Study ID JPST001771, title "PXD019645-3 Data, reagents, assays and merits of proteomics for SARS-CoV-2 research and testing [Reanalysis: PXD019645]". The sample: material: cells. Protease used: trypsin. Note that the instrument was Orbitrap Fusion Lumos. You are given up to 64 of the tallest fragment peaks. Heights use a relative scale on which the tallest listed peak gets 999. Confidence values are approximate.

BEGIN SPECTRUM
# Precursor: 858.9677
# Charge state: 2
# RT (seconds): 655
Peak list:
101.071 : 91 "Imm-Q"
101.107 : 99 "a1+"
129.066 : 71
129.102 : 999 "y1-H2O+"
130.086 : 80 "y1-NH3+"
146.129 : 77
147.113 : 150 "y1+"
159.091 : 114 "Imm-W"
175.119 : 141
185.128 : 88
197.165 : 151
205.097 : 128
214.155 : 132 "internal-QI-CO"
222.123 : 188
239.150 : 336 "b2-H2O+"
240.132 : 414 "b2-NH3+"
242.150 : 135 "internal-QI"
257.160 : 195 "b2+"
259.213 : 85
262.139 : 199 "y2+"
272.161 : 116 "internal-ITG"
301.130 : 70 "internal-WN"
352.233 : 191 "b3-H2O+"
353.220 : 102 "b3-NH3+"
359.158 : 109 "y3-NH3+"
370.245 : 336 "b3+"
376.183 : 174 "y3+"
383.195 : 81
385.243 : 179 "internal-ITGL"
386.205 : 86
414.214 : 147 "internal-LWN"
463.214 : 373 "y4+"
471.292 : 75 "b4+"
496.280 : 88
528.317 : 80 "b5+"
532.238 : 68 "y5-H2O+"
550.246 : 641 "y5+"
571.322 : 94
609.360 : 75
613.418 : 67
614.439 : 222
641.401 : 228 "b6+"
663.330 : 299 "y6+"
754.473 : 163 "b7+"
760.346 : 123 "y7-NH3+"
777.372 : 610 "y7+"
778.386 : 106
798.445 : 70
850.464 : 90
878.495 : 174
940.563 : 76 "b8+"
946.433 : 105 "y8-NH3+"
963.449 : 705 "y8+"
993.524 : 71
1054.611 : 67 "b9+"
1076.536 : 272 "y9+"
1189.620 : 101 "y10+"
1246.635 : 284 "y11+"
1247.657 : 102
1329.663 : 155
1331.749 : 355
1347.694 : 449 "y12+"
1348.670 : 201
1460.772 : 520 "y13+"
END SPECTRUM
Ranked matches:
#1 KQITGLLWNLSSNDK - 99%
Modifications: none; Monoisotopic mass: 1715.9206 Da; Precursor error: +0.1 ppm; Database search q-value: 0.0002; Measured neutral mass: 1715.921 Da; Residues whose order the peaks leave open: K1-Q2